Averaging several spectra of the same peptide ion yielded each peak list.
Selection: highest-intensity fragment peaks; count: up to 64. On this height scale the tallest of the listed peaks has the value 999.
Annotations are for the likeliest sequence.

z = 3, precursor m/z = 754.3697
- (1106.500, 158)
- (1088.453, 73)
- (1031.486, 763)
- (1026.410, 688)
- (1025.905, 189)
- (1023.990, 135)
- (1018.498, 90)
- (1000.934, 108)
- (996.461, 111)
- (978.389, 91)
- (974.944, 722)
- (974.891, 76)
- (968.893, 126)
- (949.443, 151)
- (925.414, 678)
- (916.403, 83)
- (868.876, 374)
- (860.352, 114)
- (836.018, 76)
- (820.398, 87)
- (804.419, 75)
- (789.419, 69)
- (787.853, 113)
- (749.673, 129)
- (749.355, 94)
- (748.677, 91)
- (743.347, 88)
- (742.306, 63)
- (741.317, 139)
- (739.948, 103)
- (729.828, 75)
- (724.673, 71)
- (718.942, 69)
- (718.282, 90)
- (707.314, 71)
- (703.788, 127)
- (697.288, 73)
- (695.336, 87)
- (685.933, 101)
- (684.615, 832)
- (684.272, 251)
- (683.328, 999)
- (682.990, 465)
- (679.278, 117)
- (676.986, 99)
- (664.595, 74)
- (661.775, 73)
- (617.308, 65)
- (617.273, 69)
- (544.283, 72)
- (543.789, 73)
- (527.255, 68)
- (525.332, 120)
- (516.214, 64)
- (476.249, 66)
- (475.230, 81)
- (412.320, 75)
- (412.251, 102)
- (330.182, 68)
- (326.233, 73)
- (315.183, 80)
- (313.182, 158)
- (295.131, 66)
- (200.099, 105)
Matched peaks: 1106.500 -> y(9) | 729.828 -> y(12)++ +QHS | 868.876 -> y(14)++ +YD | 925.414 -> y(15)++ +I | 974.944 -> y(16)++ +V | 1031.486 -> y(17)++ +I | 200.099 -> b(2) +AQ | 313.182 -> b(3) +I | 412.251 -> b(4) +V | 525.332 -> b(5) +I | 860.352 -> y(14)-NH3++ | 916.403 -> y(15)-H2O++ | 820.398 -> b(14)-H2O++ | 748.677 -> precursor-NH3+++
Ranked matches:
1. AQIVIYDQHSPQYNSLDNR (confidence 90%)
Formula: C98H149N29O33

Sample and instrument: The biological source of the sample is Zea mays. Which fragmentation method? CID.